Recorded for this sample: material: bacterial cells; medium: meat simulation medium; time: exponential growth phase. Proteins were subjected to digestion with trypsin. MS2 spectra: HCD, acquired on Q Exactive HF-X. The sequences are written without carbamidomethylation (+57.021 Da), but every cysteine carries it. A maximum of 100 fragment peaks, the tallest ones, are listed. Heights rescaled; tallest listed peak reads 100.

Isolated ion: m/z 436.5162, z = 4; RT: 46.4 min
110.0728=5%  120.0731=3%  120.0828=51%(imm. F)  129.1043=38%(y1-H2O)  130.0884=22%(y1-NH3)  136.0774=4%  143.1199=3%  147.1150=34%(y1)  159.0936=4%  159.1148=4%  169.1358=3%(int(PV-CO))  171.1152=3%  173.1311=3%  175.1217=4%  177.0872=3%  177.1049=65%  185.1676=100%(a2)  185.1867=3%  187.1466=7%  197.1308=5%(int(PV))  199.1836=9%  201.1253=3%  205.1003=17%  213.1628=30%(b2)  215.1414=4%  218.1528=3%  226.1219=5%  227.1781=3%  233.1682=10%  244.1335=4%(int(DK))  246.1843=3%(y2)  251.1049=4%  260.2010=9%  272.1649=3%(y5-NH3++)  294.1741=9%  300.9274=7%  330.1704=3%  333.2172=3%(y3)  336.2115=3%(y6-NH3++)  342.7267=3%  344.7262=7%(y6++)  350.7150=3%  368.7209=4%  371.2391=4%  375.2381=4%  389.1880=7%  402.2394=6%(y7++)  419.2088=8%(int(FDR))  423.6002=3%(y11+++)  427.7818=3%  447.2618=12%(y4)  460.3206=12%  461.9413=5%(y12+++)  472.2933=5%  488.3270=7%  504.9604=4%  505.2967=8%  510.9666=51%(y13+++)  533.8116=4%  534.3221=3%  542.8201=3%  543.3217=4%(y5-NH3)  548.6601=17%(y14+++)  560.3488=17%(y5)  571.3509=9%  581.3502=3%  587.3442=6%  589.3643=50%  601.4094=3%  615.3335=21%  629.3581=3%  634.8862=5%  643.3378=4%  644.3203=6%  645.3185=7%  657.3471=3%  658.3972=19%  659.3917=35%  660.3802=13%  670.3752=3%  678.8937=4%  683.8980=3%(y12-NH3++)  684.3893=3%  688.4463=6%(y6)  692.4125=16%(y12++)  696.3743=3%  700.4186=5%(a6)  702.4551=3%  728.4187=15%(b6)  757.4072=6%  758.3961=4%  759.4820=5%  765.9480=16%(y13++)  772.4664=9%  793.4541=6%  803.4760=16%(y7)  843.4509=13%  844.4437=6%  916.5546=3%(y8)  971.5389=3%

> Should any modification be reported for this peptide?
Nope.

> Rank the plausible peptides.
VLFDRPVIDKLNSVK
Reliability: firm

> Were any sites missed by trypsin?
1 missed: after K10.

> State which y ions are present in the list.
y1, y2, y3, y4, y5, y6, y7, y8, y11, y12, y13 and y14.

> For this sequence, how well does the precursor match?
We calculate m/z 436.5095, so the error is +15.3 ppm.

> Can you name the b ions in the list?
b2 and b6.